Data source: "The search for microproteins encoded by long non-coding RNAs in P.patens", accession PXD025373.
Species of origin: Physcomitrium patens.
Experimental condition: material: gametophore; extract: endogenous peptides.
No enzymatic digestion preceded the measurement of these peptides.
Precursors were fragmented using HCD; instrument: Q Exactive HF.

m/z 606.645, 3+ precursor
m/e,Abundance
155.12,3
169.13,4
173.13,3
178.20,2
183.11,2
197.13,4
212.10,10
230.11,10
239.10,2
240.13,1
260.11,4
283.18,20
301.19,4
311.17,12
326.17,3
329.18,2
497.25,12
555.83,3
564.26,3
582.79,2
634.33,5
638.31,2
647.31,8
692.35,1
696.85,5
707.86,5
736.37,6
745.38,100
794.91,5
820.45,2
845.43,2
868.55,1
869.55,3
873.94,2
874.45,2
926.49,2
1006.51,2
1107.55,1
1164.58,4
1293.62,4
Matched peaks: 745.38 y14²⁺, 311.17 b4-H2O, 230.11 b3, 212.10 b3-H2O, 647.31 y12²⁺, 736.37 y14-H2O²⁺, 794.91 y15²⁺, 696.85 y13²⁺, 169.13 VP-CO internal, 1164.58 y11, 1293.62 y12, 301.19 a4, 197.13 VP internal, 326.17 PVE internal, 564.26 y5, 1006.51 y9, 582.79 y11²⁺, 874.45 y17²⁺ isotope, 329.18 b4, 638.31 y12-H2O²⁺, 873.94 y17²⁺, 820.45 y7, 845.43 y16²⁺, 692.35 y6, 1107.55 y10
What it could be:
1) AGTVPVEGTGEKKHGFFG, probability 99%
Backbone bonds with an ion: 12 of 17; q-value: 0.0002; From protein: Dehydrin (LOC112290692, A0A7I4AP25); Residues the ladder does not order: G10-E11, H14-G18